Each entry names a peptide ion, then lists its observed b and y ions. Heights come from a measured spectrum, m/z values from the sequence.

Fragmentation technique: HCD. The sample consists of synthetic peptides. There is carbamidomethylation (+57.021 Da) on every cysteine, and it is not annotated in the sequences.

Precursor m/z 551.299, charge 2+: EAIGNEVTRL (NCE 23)
- 970.495 (208) "b9+"
- 901.510 (264) "y8+"
- 788.426 (999) "y7+"
- 731.405 (248) "y6+"
- 713.346 (14) "b7+"
- 617.362 (255) "y5+"
- 614.278 (29) "b6+"
- 488.319 (336) "y4+"
- 486.777 (47) "y9++"
- 485.751 (188) "b9++"
- 451.259 (511) "y8++"
- 394.717 (56) "y7++"
- 389.251 (331) "y3+"
- 371.193 (43) "b4+"
- 366.206 (43) "y6++"
- 314.171 (120) "b3+"
- 288.203 (145) "y2+"
- 201.087 (308) "b2+"
- 132.102 (121) "y1+"

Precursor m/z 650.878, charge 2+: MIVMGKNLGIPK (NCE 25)
- 1169.708 (17) "y11+"
- 1057.590 (422) "b10+"
- 1056.623 (255) "y10+"
- 957.555 (279) "y9+"
- 944.506 (55) "b9+"
- 887.484 (30) "b8+"
- 826.515 (272) "y8+"
- 774.400 (16) "b7+"
- 769.493 (40) "y7+"
- 660.357 (21) "b6+"
- 641.398 (69) "y6+"
- 585.357 (102) "y11++"
- 577.825 (6) "b11++"
- 532.262 (14) "b5+"
- 528.815 (608) "y10++"
- 527.355 (17) "y5+"
- 479.281 (98) "y9++"
- 475.241 (35) "b4+"
- 472.756 (8) "b9++"
- 444.246 (4) "b8++"
- 414.271 (42) "y4+"
- 413.761 (17) "y8++"
- 385.250 (3) "y7++"
- 357.250 (27) "y3+"
- 344.200 (270) "b3+"
- 245.132 (395) "b2+"
- 244.166 (999) "y2+"
- 147.113 (38) "y1+"

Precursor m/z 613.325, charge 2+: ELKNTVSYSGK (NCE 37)
- 983.516 (300) "y9+"
- 855.421 (908) "y8+"
- 772.420 (20) "b7+"
- 741.378 (489) "y7+"
- 685.388 (17) "b6+"
- 640.330 (359) "y6+"
- 586.320 (34) "b5+"
- 548.803 (40) "y10++"
- 541.262 (999) "y5+"
- 492.261 (306) "y9++"
- 485.272 (74) "b4+"
- 468.245 (66) "b8++"
- 454.230 (386) "y4+"
- 291.166 (994) "y3+"
- 204.134 (663) "y2+"
- 147.113 (325) "y1+"